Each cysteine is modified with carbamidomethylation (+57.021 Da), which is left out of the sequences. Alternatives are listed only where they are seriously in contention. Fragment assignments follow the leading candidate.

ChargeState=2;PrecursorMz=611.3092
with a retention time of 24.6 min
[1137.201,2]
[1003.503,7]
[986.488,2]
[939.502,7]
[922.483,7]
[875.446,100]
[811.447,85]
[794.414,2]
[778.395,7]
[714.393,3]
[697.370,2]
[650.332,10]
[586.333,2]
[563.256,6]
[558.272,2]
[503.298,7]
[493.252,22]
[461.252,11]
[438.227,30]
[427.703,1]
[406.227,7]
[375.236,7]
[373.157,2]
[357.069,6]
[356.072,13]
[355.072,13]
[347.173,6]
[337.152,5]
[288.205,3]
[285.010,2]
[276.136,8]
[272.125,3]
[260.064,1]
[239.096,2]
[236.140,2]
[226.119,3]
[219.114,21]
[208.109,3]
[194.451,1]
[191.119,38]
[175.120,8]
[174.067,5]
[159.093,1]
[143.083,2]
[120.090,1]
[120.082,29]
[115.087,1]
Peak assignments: y1 = 175.120; y2 = 288.205; y3 = 375.236; y4 = 503.298; y5 = 650.332; y6 = 778.395; y7 = 875.446; y7 2+ = 438.227; y8 = 1003.503; b2 = 219.114; b3 = 347.173; y5-CH4SO = 586.333; y6-CH4SO = 714.393; y7-CH4SO = 811.447; y7-CH4SO 2+ = 406.227; y8-CH4SO = 939.502; y8-NH3 = 986.488; y8-H2O 2+ = 493.252; a2 = 191.119; int(QP) = 226.119; int(FQ) = 276.136; int(PQM(ox)) = 373.157; imm. F = 120.082
Ranked matches:
* AFQPQM(ox)QSLR [secure]
Mods: oxidation on M6
Precursor error: +5.4 ppm
Backbone bonds with an ion: 8 of 9
Protein's organism: Homo sapiens
Precursor neutral mass: 1220.604 Da
Order not fixed by the main ion series: A1-F2

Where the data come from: Material from Homo sapiens was analysed. Fragmentation used: HCD.